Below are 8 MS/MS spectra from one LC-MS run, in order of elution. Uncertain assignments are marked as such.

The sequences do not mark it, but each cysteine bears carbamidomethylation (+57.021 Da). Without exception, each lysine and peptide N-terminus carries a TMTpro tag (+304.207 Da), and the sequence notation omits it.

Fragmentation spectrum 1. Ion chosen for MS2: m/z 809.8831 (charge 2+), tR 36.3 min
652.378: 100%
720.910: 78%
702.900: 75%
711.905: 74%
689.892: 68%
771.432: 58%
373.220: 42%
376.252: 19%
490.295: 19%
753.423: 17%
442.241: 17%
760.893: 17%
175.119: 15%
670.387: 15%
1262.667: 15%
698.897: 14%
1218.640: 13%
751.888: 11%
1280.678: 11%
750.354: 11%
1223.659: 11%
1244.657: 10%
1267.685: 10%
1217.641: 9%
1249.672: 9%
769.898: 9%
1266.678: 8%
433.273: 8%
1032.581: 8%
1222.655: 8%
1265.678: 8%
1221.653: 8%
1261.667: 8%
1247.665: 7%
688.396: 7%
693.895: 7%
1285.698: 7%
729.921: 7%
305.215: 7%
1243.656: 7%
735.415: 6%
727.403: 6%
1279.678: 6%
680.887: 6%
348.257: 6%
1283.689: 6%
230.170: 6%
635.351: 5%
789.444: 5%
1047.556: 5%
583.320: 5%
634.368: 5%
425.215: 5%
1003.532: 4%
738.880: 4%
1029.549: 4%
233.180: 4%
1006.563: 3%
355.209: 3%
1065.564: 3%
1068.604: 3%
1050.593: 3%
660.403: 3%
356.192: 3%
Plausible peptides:
1. AGGPTT[Phospho]PLS[Phospho]PTR (confidence 0.65)
2. AGGPT[Phospho]TPLS[Phospho]PTR (confidence 0.30)
From protein: Lamin-B1 (LMNB1, P20700)
Assignments, assuming the first:
175.119	y1+
305.215	intact tag
348.257	a1+
355.209	y3-H2O+
356.192	y3-NH3+
373.220	y3+
376.252	b1+
433.273	b2+
442.241	y4-H3PO4+
490.295	b3+
652.378	y6-H3PO4+
660.403	a5+
670.387	b5-H2O+
688.396	b5+
750.354	y6+
760.893	p-H3PO4++
771.432	b6-H3PO4+

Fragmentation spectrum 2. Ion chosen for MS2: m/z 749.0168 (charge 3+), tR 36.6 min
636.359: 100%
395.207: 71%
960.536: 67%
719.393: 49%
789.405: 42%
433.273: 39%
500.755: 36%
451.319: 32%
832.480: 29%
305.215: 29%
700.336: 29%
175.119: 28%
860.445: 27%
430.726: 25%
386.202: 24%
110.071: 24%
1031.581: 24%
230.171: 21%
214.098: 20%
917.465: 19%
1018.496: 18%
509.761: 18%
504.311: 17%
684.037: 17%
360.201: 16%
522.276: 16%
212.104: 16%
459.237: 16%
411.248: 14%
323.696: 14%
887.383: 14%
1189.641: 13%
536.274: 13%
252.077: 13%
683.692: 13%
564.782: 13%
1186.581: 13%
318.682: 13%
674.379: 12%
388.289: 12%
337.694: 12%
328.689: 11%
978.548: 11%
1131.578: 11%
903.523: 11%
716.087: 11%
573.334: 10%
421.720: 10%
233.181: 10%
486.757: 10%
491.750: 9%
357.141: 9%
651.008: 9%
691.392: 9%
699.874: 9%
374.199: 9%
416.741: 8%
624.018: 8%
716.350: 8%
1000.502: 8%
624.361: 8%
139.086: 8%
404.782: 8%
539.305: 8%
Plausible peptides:
1. QAS[Phospho]TDAGTAGALT[Phospho]PQHVR (confidence 0.75)
2. QAST[Phospho]DAGTAGALT[Phospho]PQHVR (confidence 0.20)
From protein: Transcriptional coactivator YAP1 (YAP1, P46937)
Assignments, assuming the first:
110.071	imm H
175.119	y1+
305.215	intact tag
318.682	y5++
360.201	y6-H3PO4++
411.248	y3+
416.741	y7-H3PO4++
433.273	b1+
504.311	b2+
522.276	y4-NH3+
539.305	y4+
573.334	b3-H3PO4+
636.359	y5+
674.379	b4-H3PO4+
719.393	y6-H3PO4+
789.405	b5-H3PO4+
832.480	y7-H3PO4+
860.445	b6-H3PO4+
887.383	b5+
903.523	y8-H3PO4+
917.465	b7-H3PO4+
960.536	y9-H3PO4+
1031.581	y10-H3PO4+
1189.641	y12-H3PO4+

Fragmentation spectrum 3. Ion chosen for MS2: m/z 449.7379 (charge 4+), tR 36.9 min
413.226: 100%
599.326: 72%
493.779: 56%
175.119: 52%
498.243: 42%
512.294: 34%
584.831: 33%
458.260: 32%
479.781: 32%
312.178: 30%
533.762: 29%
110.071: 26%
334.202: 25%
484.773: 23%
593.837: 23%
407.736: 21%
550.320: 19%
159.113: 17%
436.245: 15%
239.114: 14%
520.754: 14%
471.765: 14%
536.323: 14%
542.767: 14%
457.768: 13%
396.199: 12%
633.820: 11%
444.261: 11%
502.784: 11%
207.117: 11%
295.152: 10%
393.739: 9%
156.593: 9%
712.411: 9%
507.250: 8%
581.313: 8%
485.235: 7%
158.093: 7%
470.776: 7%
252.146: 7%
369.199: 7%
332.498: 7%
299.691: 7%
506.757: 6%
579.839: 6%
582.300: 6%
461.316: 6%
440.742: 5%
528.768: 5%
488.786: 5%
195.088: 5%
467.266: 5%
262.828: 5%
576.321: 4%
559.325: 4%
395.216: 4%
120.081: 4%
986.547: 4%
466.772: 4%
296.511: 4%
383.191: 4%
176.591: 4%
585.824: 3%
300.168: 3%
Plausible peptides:
1. RHS[Phospho]FTALSVTHR (confidence 0.99)
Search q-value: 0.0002
From protein: E3 ubiquitin-protein ligase SH3RF3 (SH3RF3, Q8TEJ3)
Assignments:
110.071	imm H
120.081	imm F
156.593	y2++
158.093	y1-NH3+
175.119	y1+
207.117	y3++
239.114	internal TH
295.152	y2-NH3+
299.691	b2++
300.168	y5++
312.178	y2+
334.202	b3-H3PO4++
383.191	b3++
395.216	y3-H2O+
396.199	y3-NH3+
407.736	b4-H3PO4++
413.226	y3+
458.260	b5-H3PO4++
461.316	b1+
493.779	b6-H3PO4++
498.243	b5-H2O++
507.250	b5++
512.294	y4+
533.762	b6-H2O++
542.767	b6++
550.320	b7-H3PO4++
581.313	y5-H2O+
582.300	y5-NH3+
593.837	b8-H3PO4++
599.326	y5+
633.820	b8-H2O++
712.411	y6+
986.547	b6-H3PO4+

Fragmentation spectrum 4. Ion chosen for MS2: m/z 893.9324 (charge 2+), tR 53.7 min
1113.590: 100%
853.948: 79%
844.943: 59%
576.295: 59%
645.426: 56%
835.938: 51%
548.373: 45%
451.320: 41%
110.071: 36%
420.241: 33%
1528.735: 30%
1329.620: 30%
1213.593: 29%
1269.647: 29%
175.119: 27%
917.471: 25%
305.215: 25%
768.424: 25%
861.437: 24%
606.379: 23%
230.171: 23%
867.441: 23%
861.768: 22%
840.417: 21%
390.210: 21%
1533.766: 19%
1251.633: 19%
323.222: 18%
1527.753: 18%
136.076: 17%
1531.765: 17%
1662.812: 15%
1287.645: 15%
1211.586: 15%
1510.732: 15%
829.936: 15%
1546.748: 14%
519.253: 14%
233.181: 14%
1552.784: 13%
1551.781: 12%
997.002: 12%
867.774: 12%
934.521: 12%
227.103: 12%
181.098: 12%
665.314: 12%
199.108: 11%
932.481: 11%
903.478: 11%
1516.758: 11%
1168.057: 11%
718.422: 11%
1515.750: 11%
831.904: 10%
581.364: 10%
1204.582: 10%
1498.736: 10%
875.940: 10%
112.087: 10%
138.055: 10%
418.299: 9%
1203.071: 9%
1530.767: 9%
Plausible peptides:
1. DSS[Phospho]PVGLVEEAGSR (confidence 0.85)
2. DS[Phospho]SPVGLVEEAGSR (confidence 0.05)
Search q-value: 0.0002
From protein: Sesquipedalian-2 (PHETA2, Q6ICB4)
Assignments, assuming the first:
112.087	imm R-NH3
175.119	y1+
305.215	intact tag
390.210	y4+
420.241	b1+
519.253	y5+
576.295	b3-H3PO4+
844.943	p-H3PO4++
917.471	y9+
1113.590	y11+
1269.647	y13-H3PO4+

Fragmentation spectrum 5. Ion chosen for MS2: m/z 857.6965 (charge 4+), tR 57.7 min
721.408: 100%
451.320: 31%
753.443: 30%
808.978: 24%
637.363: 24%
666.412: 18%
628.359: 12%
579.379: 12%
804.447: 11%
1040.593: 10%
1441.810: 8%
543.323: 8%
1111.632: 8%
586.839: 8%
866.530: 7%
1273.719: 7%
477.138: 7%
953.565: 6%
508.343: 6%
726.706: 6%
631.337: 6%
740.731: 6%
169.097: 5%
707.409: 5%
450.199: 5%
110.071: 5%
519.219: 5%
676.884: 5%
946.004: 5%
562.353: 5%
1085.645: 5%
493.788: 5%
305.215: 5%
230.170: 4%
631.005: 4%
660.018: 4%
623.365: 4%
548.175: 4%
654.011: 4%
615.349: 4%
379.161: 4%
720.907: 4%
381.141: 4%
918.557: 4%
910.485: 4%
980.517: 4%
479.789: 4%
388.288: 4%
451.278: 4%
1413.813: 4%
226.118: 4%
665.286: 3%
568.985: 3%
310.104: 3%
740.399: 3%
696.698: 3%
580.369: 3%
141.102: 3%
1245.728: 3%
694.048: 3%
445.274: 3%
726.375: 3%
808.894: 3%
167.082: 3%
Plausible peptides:
1. RTPNNVVSTPAPS[Phospho]PDASQLASSLSSQK (confidence 0.99)
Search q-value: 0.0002
From protein: LIM domain only protein 7 (LMO7, Q8WWI1)
Assignments:
141.102	internal PA-CO
169.097	internal PA
305.215	intact tag
451.320	y1+
477.138	internal PS[Phospho]PD
493.788	b6++
543.323	b7++
548.175	internal PS[Phospho]PDA
579.379	y2+
586.839	b8++
628.359	b9-H2O++
637.363	b9++
666.412	y3+
676.884	y10++
721.408	b11++
753.443	y4+
804.447	b13-H3PO4++
866.530	y5+
910.485	b15-H3PO4++
946.004	b16-H3PO4++
953.565	y6+
980.517	y17-H3PO4++
1040.593	y7+
1085.645	b7+
1111.632	y8+
1245.728	a9+
1273.719	b9+
1413.813	a11+
1441.810	b11+

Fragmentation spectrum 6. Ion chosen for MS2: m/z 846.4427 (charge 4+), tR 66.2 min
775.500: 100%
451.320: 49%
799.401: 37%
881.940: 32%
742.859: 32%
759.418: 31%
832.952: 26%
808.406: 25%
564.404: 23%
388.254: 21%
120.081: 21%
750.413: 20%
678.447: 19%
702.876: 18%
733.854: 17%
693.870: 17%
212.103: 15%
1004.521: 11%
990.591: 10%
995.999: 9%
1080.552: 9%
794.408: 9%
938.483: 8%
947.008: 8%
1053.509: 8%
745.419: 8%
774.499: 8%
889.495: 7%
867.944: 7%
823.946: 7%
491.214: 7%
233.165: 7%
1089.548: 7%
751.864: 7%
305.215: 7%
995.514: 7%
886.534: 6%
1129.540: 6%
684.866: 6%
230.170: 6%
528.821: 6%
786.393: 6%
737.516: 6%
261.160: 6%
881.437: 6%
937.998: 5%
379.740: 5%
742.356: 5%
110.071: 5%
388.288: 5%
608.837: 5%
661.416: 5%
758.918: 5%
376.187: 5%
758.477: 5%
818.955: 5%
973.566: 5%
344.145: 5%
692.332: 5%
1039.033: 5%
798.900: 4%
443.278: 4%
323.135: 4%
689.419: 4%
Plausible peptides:
1. KYS[Phospho]SCSTIFLDDSTVSQPNLK (confidence 0.55)
2. KYSS[Phospho]CSTIFLDDSTVSQPNLK (confidence 0.45)
From protein: Cyclin-Y (CCNY, Q8ND76)
Assignments, assuming the first:
120.081	imm F
212.103	internal PN
233.165	internal IF-CO
261.160	internal IF
305.215	intact tag
344.145	internal LDD
376.187	internal FLD
379.740	y4-NH3++
388.254	y4++
451.320	y1+
491.214	internal FLDD
528.821	b4-H3PO4++
564.404	y2+
608.837	b5-H3PO4++
661.416	y3-NH3+
678.447	y3+
692.332	b6-H2O++
702.876	b7-H3PO4++
737.516	b1+
742.859	b7-H2O++
751.864	b7++
758.477	y4-NH3+
759.418	b8-H3PO4++
775.500	y4+
799.401	b8-H2O++
808.406	b8++
832.952	b9-H3PO4++
881.940	b9++
886.534	y5-NH3+
889.495	b10-H3PO4++
938.483	b10++
947.008	b11-H3PO4++
973.566	y6-NH3+
990.591	y6+
995.999	b11++
1004.521	b12-H3PO4++
1053.509	b12++

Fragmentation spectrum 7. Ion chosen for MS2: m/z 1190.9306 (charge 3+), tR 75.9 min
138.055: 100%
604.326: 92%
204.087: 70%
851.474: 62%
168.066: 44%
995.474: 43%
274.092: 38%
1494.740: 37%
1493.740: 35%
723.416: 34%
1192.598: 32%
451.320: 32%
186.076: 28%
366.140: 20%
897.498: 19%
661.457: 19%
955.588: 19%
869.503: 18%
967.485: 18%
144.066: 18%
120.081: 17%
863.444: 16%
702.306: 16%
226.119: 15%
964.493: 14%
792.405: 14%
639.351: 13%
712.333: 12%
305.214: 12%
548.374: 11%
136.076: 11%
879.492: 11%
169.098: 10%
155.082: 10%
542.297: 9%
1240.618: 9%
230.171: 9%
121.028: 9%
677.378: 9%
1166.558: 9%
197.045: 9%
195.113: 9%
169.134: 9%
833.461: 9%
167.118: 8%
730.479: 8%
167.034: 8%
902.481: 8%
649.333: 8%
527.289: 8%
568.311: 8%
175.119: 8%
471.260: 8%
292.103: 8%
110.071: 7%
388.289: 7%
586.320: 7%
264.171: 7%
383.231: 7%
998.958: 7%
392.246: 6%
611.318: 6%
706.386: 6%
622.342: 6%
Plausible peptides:
1. SGEVDATSDQEESVAWALAPAVPQS[Phospho]PLK (confidence 0.90)
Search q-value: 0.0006
From protein: Holliday junction recognition protein (HJURP, Q8NCD3)
Assignments:
305.214	intact tag
392.246	b1+
451.320	y1+
527.289	y6++
568.311	y7-NH3++
661.457	y3+
677.378	b4+
730.479	y4-H3PO4+
792.405	b5+
863.444	b6+
955.588	y6-H3PO4+
964.493	b7+
1166.558	b9+

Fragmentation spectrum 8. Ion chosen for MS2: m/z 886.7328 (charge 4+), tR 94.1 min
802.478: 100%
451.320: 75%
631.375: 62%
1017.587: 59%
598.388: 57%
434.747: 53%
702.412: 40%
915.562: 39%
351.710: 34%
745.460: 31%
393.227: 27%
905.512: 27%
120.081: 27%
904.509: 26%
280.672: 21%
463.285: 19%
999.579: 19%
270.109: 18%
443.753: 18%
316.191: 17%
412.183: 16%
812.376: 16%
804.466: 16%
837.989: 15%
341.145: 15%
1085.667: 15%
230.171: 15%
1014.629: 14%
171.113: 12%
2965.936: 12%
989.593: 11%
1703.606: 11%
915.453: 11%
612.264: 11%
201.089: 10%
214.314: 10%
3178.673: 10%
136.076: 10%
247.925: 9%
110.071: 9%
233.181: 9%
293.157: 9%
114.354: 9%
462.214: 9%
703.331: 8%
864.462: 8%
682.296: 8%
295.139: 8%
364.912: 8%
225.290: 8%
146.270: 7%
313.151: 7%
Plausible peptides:
1. TGPAATTLPDGAAAESLVESSEVAVIGFFK (confidence 0.90)
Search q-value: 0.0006
From protein: Protein disulfide-isomerase (P4HB, P07237)
Assignments:
120.081	imm F
171.113	internal VA
201.089	internal AE
270.109	internal PDG
341.145	internal PDGA
393.227	y4-NH3++
412.183	internal PDGAA
451.320	y1+
463.285	b2+
598.388	y2+
631.375	b4+
702.412	b5+
745.460	y3+
802.478	y4+
904.509	b7+
905.512	b7+ iso1
915.562	y5+
989.593	a8+
999.579	b8-H2O+
1014.629	y6+
1017.587	b8+
1085.667	y7+

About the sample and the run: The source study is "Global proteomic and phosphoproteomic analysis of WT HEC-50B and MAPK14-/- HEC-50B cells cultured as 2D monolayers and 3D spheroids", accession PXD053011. The biological material was derived from Homo sapiens. The study asks how 3D spheroid culture, which mimics malignant peritoneal effusion, changes the proteome and phosphoproteome of high grade endometrial carcinoma cells, and whether the kinase MAPK14 (p38a) is needed for these changes. Wild type and MAPK14 knockout HEC-50B cells were grown as 2D monolayers or 3D spheroids for 12 days in biological triplicate, then TMTpro 16plex labelled and pooled. These runs are the phosphopeptide-enriched fractions of the pooled plex. CSK lysis, reduction/alkylation, LysC/trypsin digestion, TMTpro 16plex labelling, pooling, high pH reversed-phase fractionation, Fe-NTA phosphopeptide enrichment; nanoLC on Aurora C18, 100 min gradient, Orbitrap Exploris 480 turboTMTpro, HCD. Recorded for this sample: strain: HEC-50B; material: cells; time: 12 days culture; extract: phosphopeptides (Fe-NTA enrichment); mixed conditions: wild type and MAPK14 knockout, 2D monolayer and 3D spheroid; fraction: 3. The protein sample was treated with trypsin for digestion. Acquisition: HCD on Orbitrap Exploris 480.